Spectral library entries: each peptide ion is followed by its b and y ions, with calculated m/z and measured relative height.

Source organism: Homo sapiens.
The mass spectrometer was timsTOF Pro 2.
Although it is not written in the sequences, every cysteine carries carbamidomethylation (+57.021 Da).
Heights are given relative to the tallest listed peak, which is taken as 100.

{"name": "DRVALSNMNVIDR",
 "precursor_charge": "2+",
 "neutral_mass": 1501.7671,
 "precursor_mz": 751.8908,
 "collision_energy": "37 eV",
 "peak_mz": [756.3999,861.4247,948.4567,1061.5408,1100.5518,1213.6357,1328.6627],
 "abundance": [9,63,97,69,70,100,22],
 "assignment": ["b7","y7","y8","y9","b10","b11","b12"]}

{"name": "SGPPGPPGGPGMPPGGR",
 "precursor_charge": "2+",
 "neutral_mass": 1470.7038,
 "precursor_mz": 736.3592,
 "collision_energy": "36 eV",
 "peak_mz": [483.2674,704.3362,768.3821,882.4250,989.4509,1076.5305,1133.5520,1230.6049],
 "abundance": [100,72,88,59,38,42,62,83],
 "assignment": ["y5","b9","y8","y10","b12","y12","y13","y14"]}

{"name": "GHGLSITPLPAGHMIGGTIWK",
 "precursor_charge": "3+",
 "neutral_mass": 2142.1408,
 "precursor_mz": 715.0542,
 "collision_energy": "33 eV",
 "peak_mz": [195.0876,365.1932,382.2085,452.2252,521.7787,550.2895,619.8356,634.3344,661.3668,666.3569,685.3559,690.8765,739.4028,774.4509,789.9267,849.4432,876.4938,889.9847,905.4913,905.9853,946.5268,975.0375,1042.5503,1043.5669,1044.5836,1099.5717,1101.6051,1170.6089,1267.6616,1380.7456],
 "abundance": [55,64,14,73,68,55,74,100,21,28,30,47,34,19,26,69,33,41,23,77,59,54,24,45,35,38,29,61,30,11],
 "assignment": ["b2","b4","b8 2+","b5","y9 2+","y10 2+","b13 2+","y12 2+","y6","b7","b14 2+","y13 2+","y14 2+","y7","y15 2+","b18 2+","b9","y17 2+","y8","b19 2+","y18 2+","y19 2+","y9","y20 2+","b11","y10","b12","y11","y12","y13"]}

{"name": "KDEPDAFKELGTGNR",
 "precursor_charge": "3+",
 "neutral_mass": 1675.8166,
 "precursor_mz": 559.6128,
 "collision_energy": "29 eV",
 "peak_mz": [244.1292,346.1833,373.1718,447.2310,504.2525,511.2749,530.7509,546.7935,585.2515,587.2930,604.3069,617.3365,652.8333,656.2886,717.3546,746.3792,774.8681,803.3570,874.4741,931.4520,1021.5425,1060.4945,1092.5796,1207.6066],
 "abundance": [38,42,47,52,74,50,47,35,47,56,50,100,45,58,45,60,65,20,32,3,29,40,45,55],
 "assignment": ["b2","y3","b3","y4","y5","y9 2+","b9 2+","y10 2+","b5","b10 2+","y11 2+","y6","y12 2+","b6","y13 2+","y7","y14 2+","b7","y8","b8","y9","b9","y10","y11"]}

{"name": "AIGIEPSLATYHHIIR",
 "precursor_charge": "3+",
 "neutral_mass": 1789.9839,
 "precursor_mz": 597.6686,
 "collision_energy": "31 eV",
 "peak_mz": [242.1499,288.2030,338.2061,355.2340,401.2871,419.7378,470.2616,484.2766,505.7802,538.3460,562.3222,605.8382,654.3646,675.4049,718.8859,775.4279,803.9387,838.4683,939.5159,1010.5530,1123.6371,1210.6691,1307.7219],
 "abundance": [38,41,44,29,21,51,45,16,36,32,58,61,100,25,73,31,47,23,23,63,32,16,53],
 "assignment": ["b3","y2","y5 2+","b4","y3","y6 2+","y7 2+","b5","y8 2+","y4","y9 2+","y10 2+","y11 2+","y5","y12 2+","y13 2+","y14 2+","y6","y7","y8","y9","y10","y11"]}

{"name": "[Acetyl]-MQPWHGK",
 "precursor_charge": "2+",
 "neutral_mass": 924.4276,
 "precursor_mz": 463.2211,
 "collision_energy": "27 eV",
 "peak_mz": [302.1169,341.1932,527.2725,624.3253,722.3079,752.3839],
 "abundance": [27,45,49,100,26,31],
 "assignment": ["b2","y3","y4","y5","b5","y6"]}

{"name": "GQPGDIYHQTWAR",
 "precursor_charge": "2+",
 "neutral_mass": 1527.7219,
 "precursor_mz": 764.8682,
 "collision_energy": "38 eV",
 "peak_mz": [455.1885,568.2726,661.3416,798.4006,961.4639,1189.5748,1246.5963,1343.6492],
 "abundance": [48,6,81,73,86,100,81,33],
 "assignment": ["b5","b6","y5","y6","y7","y9","y10","y11"]}

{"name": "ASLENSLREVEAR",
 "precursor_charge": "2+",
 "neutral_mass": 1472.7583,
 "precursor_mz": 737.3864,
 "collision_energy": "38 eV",
 "peak_mz": [246.1561,375.1987,474.2671,603.3097,759.4108,871.4632,872.4948,1000.5058,1099.5742,1228.6168,1299.6539],
 "abundance": [52,100,55,32,47,76,50,58,39,58,14],
 "assignment": ["y2","y3","y4","y5","y6","b8","y7","b9","b10","b11","b12"]}